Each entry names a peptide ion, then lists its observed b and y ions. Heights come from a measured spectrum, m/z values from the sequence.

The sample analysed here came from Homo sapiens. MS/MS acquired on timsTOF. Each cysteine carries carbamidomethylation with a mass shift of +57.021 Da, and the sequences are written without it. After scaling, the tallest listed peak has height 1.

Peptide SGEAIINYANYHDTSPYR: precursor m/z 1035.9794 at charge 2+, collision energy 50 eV
<pre>
274.103|0.28 (b3)
345.140|0.78 (b4)
435.235|0.81 (y3)
458.225|1.00 (b5)
623.315|0.49 (y5)
738.342|0.49 (y6)
848.415|0.56 (b8)
875.401|0.41 (y7)
1033.495|0.45 (b10)
1038.464|0.26 (y8)
1152.507|0.53 (y9)
1223.544|0.16 (y10)
</pre>

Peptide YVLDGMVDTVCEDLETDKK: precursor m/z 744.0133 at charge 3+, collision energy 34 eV
<pre>
263.139|0.68 (b2)
367.208|1.00 (y6++)
548.271|0.55 (b5)
620.325|0.91 (y5)
726.830|0.61 (y12++)
776.364|0.99 (y13++)
848.436|0.89 (y7)
870.395|0.82 (y15++)
893.407|0.46 (b8)
927.908|0.96 (y16++)
984.450|0.72 (y17++)
1033.985|0.74 (y18++)
1093.523|0.68 (b10)
</pre>

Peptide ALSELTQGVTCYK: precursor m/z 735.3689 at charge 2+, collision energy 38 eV
<pre>
272.160|0.62 (b3)
401.203|0.64 (b4)
470.207|0.43 (y3)
514.287|0.55 (b5)
571.254|0.52 (y4)
615.335|0.36 (b6)
670.323|0.18 (y5)
727.344|1.00 (y6)
855.403|0.69 (y7)
956.451|0.51 (y8)
1069.535|0.08 (y9)
1285.609|0.36 (y11)
</pre>

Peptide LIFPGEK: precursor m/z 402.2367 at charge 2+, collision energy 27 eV
<pre>
276.155|0.28 (y2)
333.177|0.46 (y3)
430.230|1.00 (y4)
577.298|0.36 (y5)
690.382|0.31 (y6)
</pre>

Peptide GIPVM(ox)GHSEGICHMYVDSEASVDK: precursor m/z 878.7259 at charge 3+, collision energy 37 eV
<pre>
448.240|0.54 (y4)
708.350|0.67 (b7)
735.352|0.60 (y7)
843.365|0.56 (b15++)
850.379|0.53 (y8)
924.424|0.48 (b9)
963.914|0.29 (y17++)
981.446|0.20 (b10)
993.929|0.50 (b18++)
1112.511|0.12 (y10)
1232.532|1.00 (y22++)
1243.551|0.18 (y11)
</pre>

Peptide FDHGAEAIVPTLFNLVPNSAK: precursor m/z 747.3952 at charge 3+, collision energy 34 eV
<pre>
305.182|0.26 (y3)
400.162|0.40 (b3)
419.225|0.42 (y4)
470.730|0.63 (b9++)
516.278|0.41 (y5)
569.780|0.22 (b11++)
615.346|0.07 (y6)
650.867|1.00 (y12++)
700.401|0.33 (y13++)
728.300|0.62 (b7)
728.430|0.63 (y7)
756.878|0.45 (b14++)
841.384|0.70 (b8)
842.473|0.50 (y8)
940.452|0.66 (b9)
989.541|0.13 (y9)
1037.505|0.26 (b10)
1102.625|0.20 (y10)
1138.553|0.35 (b11)
1203.673|0.26 (y11)
1300.726|0.35 (y12)
1398.705|0.14 (b13)
</pre>

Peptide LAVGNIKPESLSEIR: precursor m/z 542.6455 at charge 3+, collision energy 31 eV
<pre>
288.203|0.62 (y2)
417.246|0.43 (y3)
455.261|0.37 (b5)
504.278|0.58 (y4)
529.796|0.49 (y9++)
586.338|0.40 (y10++)
643.359|1.00 (y11++)
671.870|0.60 (y12++)
704.394|0.56 (y6)
721.404|0.28 (y13++)
756.923|0.58 (y14++)
833.436|0.60 (y7)
930.489|0.77 (y8)
1009.568|0.30 (b10)
1338.726|0.50 (b13)
</pre>

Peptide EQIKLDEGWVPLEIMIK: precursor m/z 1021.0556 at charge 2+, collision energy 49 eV
<pre>
371.193|0.69 (b3)
391.237|0.76 (y3)
499.287|0.41 (b4)
612.372|0.61 (b5)
633.364|0.63 (y5)
727.398|1.00 (b6)
746.448|0.53 (y6)
843.501|0.66 (y7)
856.441|0.51 (b7)
913.463|0.50 (b8)
942.569|0.23 (y8)
1099.542|0.83 (b9)
1128.649|0.52 (y9)
1185.670|0.60 (y10)
1429.740|0.31 (y12)
</pre>

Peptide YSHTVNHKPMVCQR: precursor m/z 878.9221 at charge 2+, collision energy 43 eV
<pre>
588.278|0.86 (b5)
790.370|0.83 (y6)
918.465|0.45 (y7)
967.474|1.00 (b8)
1055.524|0.78 (y8)
</pre>

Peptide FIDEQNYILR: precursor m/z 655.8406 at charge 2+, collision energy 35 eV
<pre>
288.203|0.56 (y2)
376.187|0.72 (b3)
401.287|0.58 (y3)
505.229|0.60 (b4)
564.350|0.27 (y4)
678.393|0.57 (y5)
806.452|0.62 (y6)
935.495|0.51 (y7)
1050.521|1.00 (y8)
1163.605|0.61 (y9)
</pre>